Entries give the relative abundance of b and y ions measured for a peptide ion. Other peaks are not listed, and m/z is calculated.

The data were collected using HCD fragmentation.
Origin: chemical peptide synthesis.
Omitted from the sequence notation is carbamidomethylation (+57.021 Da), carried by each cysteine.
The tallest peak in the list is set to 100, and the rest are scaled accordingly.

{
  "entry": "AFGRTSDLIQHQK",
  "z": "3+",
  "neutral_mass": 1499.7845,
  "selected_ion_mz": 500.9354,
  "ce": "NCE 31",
  "ms2": [[147.113, 12, "y1"], [206.619, 1, "y3 2+"], [219.113, 10, "b2"], [270.648, 3, "y4 2+"], [275.171, 20, "y2"], [327.190, 14, "y5 2+"], [368.175, 9, "b7 2+"], [383.732, 14, "y6 2+"], [412.230, 34, "y3"], [424.717, 5, "b8 2+"], [432.235, 3, "b4"], [441.246, 1, "y7 2+"], [481.259, 2, "b9 2+"], [533.283, 2, "b5"], [535.285, 1, "y9 2+"], [540.289, 47, "y4"], [545.288, 1, "b10 2+"], [613.336, 2, "y10 2+"], [613.817, 5, "b11 2+"], [620.315, 4, "b6"], [641.847, 100, "y11 2+"], [653.373, 33, "y5"], [677.847, 5, "b12 2+"], [715.381, 53, "y12 2+"], [735.342, 88, "b7"], [766.457, 7, "y6"], [848.426, 66, "b8"], [881.484, 2, "y7"], [961.510, 10, "b9"], [1069.564, 1, "y9"], [1089.569, 8, "b10"], [1226.628, 1, "b11"]]
}

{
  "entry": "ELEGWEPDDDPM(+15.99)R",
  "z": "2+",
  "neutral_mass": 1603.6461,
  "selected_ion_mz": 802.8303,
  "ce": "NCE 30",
  "ms2": [[175.119, 2, "y1"], [243.134, 14, "b2"], [322.154, 1, "y2"], [372.177, 5, "b3"], [419.207, 39, "y3"], [429.198, 4, "b4"], [431.174, 6, "y7 2+"], [495.695, 1, "y8 2+"], [534.234, 9, "y4"], [615.277, 7, "b5"], [649.261, 7, "y5"], [681.767, 2, "y11 2+"], [744.320, 8, "b6"], [764.288, 3, "y6"], [861.341, 100, "y7"], [990.383, 32, "y8"], [1176.463, 8, "y9"], [1233.484, 15, "y10"], [1362.527, 4, "y11"]]
}

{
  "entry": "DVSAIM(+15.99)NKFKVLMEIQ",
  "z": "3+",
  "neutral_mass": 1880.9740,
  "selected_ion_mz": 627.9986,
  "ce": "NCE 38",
  "ms2": [[147.076, 100, "y1"], [215.103, 29, "b2"], [260.160, 16, "y2"], [302.135, 11, "b3"], [373.172, 9, "b4"], [486.256, 4, "b5"], [625.334, 3, "b11 2+"], [875.429, 1, "b8"], [1022.498, 2, "b9"]]
}

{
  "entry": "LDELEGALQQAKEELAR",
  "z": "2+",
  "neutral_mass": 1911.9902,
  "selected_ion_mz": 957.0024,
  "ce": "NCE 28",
  "ms2": [[175.119, 28, "y1"], [229.118, 33, "b2"], [246.156, 18, "y2"], [358.161, 90, "b3"], [359.240, 26, "y3"], [471.245, 31, "b4"], [488.283, 32, "y4"], [593.333, 8, "y10 2+"], [600.288, 19, "b5"], [617.325, 40, "y5"], [628.852, 10, "y11 2+"], [648.843, 3, "b12 2+"], [657.362, 75, "y12 2+"], [713.365, 3, "b13 2+"], [721.884, 48, "y13 2+"], [728.346, 46, "b7"], [745.420, 41, "y6"], [778.426, 49, "y14 2+"], [816.457, 52, "y7"], [841.430, 21, "b8"], [842.947, 100, "y15 2+"], [900.460, 21, "y16 2+"], [944.516, 68, "y8"], [969.489, 14, "b9"], [1072.575, 98, "y9"], [1097.547, 10, "b10"], [1185.659, 76, "y10"], [1256.696, 19, "y11"], [1296.679, 9, "b12"], [1313.717, 88, "y12"], [1425.722, 12, "b13"], [1442.760, 35, "y13"], [1554.765, 3, "b14"]]
}

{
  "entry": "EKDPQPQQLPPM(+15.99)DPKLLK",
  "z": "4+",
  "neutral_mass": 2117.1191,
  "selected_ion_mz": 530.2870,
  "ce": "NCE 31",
  "ms2": [[147.113, 17, "y1"], [187.144, 2, "y3 2+"], [258.145, 3, "b2"], [260.197, 6, "y2"], [299.718, 14, "y5 2+"], [352.204, 2, "y9 3+"], [373.172, 9, "b3"], [373.281, 2, "y3"], [430.749, 2, "y7 2+"], [479.276, 15, "y8 2+"], [507.622, 24, "y13 3+"], [527.802, 100, "y9 2+"], [584.344, 9, "y10 2+"], [598.283, 11, "b5"], [598.429, 21, "y5"], [648.373, 5, "y11 2+"], [760.929, 2, "y13 2+"], [823.394, 3, "b7"], [951.453, 3, "b8"], [957.544, 13, "y8"], [1054.597, 15, "y9"]]
}

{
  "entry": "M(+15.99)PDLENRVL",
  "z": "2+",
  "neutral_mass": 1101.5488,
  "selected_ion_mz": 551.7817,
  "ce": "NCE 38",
  "ms2": [[132.102, 23, "y1"], [245.095, 18, "b2"], [360.122, 10, "b3"], [387.271, 14, "y3"], [501.314, 88, "y4"], [630.357, 64, "y5"], [743.441, 100, "y6"], [858.468, 75, "y7"], [955.521, 43, "y8"]]
}

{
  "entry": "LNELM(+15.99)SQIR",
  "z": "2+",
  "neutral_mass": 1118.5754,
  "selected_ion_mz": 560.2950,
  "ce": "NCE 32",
  "ms2": [[175.119, 96, "y1"], [228.134, 76, "b2"], [288.203, 19, "y2"], [357.177, 60, "b3"], [382.210, 9, "y6 2+"], [416.262, 15, "y3"], [470.261, 6, "b4"], [503.294, 72, "y4"], [503.753, 10, "y8 2+"], [617.296, 4, "b5"], [650.329, 100, "y5"], [763.413, 66, "y6"], [892.456, 76, "y7"], [945.471, 4, "b8"], [1006.499, 26, "y8"]]
}